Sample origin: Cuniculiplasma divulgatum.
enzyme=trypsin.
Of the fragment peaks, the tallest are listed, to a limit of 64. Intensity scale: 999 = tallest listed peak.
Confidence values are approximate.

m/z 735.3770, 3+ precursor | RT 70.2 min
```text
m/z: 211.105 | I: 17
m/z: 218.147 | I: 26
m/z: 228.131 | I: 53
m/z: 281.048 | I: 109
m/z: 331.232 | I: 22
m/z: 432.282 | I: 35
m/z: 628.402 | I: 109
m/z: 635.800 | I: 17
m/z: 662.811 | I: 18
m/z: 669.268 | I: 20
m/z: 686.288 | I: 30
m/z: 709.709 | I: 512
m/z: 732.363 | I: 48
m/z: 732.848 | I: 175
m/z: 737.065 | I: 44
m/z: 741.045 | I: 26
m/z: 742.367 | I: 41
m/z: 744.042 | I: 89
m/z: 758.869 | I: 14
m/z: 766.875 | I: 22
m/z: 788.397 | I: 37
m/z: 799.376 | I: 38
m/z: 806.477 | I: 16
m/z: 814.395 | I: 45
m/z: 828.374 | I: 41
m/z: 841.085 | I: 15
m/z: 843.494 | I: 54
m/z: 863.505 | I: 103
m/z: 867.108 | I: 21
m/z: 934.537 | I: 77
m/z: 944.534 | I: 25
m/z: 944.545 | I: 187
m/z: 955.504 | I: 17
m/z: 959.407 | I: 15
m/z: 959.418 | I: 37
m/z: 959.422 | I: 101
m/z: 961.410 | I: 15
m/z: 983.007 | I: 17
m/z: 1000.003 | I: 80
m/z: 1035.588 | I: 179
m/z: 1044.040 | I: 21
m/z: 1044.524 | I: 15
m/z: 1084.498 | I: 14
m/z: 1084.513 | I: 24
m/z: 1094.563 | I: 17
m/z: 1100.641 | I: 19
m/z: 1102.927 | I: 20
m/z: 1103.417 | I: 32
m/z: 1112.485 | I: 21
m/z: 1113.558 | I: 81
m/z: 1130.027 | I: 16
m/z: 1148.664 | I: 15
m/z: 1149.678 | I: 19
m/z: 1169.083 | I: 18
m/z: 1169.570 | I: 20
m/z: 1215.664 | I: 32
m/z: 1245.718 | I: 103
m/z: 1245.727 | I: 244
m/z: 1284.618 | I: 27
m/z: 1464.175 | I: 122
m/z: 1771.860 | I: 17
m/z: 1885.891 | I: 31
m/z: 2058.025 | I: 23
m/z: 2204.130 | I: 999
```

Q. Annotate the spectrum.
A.
- y2, 218.147
- y3, 331.232
- y4, 432.282
- y7, 806.477
- y8, 863.505
- y9, 934.537
- y10, 1035.588
- y11, 1148.664
- y12, 1245.718
- b2, 228.131
- b7, 828.374
- b8, 959.418
- b10, 1169.570
- b19, 2058.025
- y19-H2O++, 1044.040
- y19-NH3++, 1044.524
- b2-NH3, 211.105
- p, 2204.130

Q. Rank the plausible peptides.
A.
  VQLDEENMPITAGNFITLAK [very strong]

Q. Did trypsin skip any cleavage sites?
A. No missed cleavages.

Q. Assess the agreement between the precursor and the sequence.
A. Referenced to the computed m/z of 735.3804, the error is -4.7 ppm.